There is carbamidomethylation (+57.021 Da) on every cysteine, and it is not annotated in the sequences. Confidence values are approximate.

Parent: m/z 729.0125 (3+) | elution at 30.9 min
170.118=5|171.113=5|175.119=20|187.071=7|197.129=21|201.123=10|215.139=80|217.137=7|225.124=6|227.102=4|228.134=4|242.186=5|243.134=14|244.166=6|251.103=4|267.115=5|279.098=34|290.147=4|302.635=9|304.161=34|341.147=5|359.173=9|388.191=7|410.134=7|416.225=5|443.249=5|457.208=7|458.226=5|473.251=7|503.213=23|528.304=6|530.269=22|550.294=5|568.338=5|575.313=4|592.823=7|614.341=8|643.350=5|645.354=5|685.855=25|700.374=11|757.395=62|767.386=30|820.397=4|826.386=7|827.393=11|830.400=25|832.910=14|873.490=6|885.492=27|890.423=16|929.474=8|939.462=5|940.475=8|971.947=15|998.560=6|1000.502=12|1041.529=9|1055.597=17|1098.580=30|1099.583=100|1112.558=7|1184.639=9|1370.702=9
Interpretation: EIYDMYGEEGLKGGIGGPSGR
ID confidence: 0.99
Elemental formula: C94H145N25O33S
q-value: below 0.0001
From protein: DnaJ homolog subfamily B member 13 (A0A068Y8S0)
Residues whose order the peaks leave open: E1-I2, G7-E8, G10-L11, P18-G20
Peak assignments: 175.119 (y1+), 416.225 (y4+), 473.251 (y5+), 530.269 (y6+), 643.350 (y7+), 700.374 (y8+), 757.395 (y9+), 885.492 (y10+), 443.249 (y10++), 1055.597 (y12+), 528.304 (y12++), 1184.639 (y13+), 592.823 (y13++), 1370.702 (y15+), 685.855 (y15++), 767.386 (y16++), 832.910 (y17++), 890.423 (y18++), 971.947 (y19++), 243.134 (b2+), 225.124 (b2-H2O+), 388.191 (b3-H2O+), 503.213 (b4-H2O+), 215.139 (a2+), 171.113 (internal GL), 187.071 (internal GE), 228.134 (internal GGI), 242.186 (internal LK), 251.103 (internal YD-CO), 279.098 (internal YD)

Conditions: Sample organism: Echinococcus multilocularis. Recorded for this sample: material: metacestode vesicle tissue; method: nanoLC C18, Q Exactive, data-dependent label-free. The protein sample was treated with trypsin for digestion. Ions fragmented via HCD.